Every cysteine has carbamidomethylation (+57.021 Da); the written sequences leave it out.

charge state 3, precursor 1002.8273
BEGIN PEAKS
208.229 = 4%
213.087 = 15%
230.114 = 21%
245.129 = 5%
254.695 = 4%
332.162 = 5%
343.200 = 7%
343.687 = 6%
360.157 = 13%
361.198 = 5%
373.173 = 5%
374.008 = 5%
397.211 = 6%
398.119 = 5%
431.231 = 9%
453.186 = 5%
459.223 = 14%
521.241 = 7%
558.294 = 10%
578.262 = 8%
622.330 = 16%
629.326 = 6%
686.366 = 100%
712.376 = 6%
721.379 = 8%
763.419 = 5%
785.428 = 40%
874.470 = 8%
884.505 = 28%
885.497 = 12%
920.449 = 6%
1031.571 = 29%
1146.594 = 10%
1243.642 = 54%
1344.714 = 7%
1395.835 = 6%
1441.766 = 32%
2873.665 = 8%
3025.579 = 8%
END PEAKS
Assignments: 361.20 y2, 686.37 y5, 343.69 y5(2+), 785.43 y6, 884.51 y7, 1031.57 y8, 1146.59 y9, 1243.64 y10, 622.33 y10(2+), 1344.71 y11, 1441.77 y12, 721.38 y12(2+), 230.11 b2, 343.20 b3, 920.45 b8, 712.38 y12-H2O(2+), 213.09 b2-NH3, 245.13 int. PF, 360.16 int. PDF, 373.17 int. SSPT, 397.21 int. PTPT, 459.22 int. PDFV, 521.24 int. PFFE, 558.29 int. PDFVV
ID: TQLGPFFESWSSPTPTPDFVVPEVWR
Estimated confidence: probable, 90%
Theoretical neutral mass: 3005.4600 Da
Protein: AB hydrolase-1 domain-containing protein (FUG_LOCUS89299, A0A2H3HI74)
Residues: 150-175
Species: Gibberella zeae
Observed mass: 3005.460 Da
Residues the ladder does not order: T1-Q2, G4-E8, S9-T14, P22-V24, W25-R26

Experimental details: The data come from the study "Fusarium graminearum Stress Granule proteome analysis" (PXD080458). Organism(s): Fusarium graminearum. Protein digestion was performed with trypsin. The peptides were measured on Q Exactive.